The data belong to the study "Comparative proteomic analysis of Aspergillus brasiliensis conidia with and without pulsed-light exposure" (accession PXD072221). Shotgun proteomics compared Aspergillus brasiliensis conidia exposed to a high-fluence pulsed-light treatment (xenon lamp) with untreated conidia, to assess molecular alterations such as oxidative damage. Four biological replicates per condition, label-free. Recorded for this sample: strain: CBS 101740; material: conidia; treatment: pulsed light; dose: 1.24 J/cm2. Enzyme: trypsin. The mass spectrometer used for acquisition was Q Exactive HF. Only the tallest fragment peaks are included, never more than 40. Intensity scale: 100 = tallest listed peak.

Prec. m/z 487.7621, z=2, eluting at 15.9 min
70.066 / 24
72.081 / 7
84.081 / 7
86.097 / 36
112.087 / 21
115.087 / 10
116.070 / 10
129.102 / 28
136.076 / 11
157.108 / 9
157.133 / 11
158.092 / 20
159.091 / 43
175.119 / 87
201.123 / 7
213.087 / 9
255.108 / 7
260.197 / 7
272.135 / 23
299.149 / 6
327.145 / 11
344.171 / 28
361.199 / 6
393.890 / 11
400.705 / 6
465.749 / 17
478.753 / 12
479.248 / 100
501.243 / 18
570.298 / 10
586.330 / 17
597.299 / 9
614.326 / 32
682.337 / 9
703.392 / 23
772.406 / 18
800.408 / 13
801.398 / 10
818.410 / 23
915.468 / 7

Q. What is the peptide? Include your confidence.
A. RDQTIWR [secure]

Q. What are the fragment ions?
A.
- y1+, 175.12
- y2+, 361.20
- y5+, 703.39
- y6+, 818.41
- b2+, 272.14
- b4+, 501.24
- b5+, 614.33
- b6+, 800.41
- b6++, 400.71
- y1-H2O+, 157.11
- y1-NH3+, 158.09
- y2-NH3+, 344.17
- y6-NH3+, 801.40
- b2-NH3+, 255.11
- b5-NH3+, 597.30
- b5-NH3++, 299.15
- a5+, 586.33
- a6+, 772.41
- parent-H2O++, 478.75
- parent-NH3++, 479.25
- immonium L/I, 86.10
- immonium R-NH3, 112.09
- immonium W, 159.09